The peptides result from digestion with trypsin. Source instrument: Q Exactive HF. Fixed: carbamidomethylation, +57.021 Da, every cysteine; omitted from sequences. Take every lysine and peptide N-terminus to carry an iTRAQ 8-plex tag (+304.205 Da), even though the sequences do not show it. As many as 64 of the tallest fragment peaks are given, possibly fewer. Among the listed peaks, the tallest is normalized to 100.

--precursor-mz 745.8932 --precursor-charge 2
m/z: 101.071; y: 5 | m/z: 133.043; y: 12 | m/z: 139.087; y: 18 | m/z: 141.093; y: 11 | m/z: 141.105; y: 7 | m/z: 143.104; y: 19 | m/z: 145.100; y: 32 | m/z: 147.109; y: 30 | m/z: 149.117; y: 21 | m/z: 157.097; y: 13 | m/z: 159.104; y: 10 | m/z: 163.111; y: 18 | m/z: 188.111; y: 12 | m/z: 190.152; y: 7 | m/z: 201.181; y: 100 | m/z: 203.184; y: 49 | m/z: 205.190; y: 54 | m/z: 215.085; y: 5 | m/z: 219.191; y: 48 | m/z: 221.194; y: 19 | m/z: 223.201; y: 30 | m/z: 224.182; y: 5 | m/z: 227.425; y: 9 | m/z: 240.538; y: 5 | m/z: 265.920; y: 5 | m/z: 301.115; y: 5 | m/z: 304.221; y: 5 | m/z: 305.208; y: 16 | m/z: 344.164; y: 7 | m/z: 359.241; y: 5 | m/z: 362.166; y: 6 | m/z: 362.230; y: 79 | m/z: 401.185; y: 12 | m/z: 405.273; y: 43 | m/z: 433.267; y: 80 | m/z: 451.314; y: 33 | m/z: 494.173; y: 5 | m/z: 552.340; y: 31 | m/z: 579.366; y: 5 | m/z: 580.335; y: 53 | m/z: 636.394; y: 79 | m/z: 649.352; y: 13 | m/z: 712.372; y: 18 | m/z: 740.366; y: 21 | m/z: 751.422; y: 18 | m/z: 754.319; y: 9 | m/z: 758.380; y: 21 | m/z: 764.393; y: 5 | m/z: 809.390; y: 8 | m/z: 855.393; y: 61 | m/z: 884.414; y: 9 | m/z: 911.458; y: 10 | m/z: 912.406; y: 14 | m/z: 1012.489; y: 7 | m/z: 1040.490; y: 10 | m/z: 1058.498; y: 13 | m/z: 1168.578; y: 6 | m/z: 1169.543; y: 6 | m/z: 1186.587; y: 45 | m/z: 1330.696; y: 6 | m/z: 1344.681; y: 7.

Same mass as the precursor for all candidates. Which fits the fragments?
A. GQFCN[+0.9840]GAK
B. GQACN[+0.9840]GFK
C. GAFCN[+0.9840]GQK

The answer is GAFCN[+0.9840]GQK, option C.

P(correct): 0.99
What each peak is: 101.071 [immonium Q], 133.043 [immonium C(cam)], 305.208 [whole tag], 362.230 [b1], 405.273 [a2], 433.267 [b2], 451.314 [y1], 552.340 [a3], 579.366 [y2], 580.335 [b3], 636.394 [y3], 712.372 [a4], 740.366 [b4], 751.422 [y4], 855.393 [b5], 884.414 [a6], 911.458 [y5], 912.406 [b6], 1040.490 [b7], 1058.498 [y6]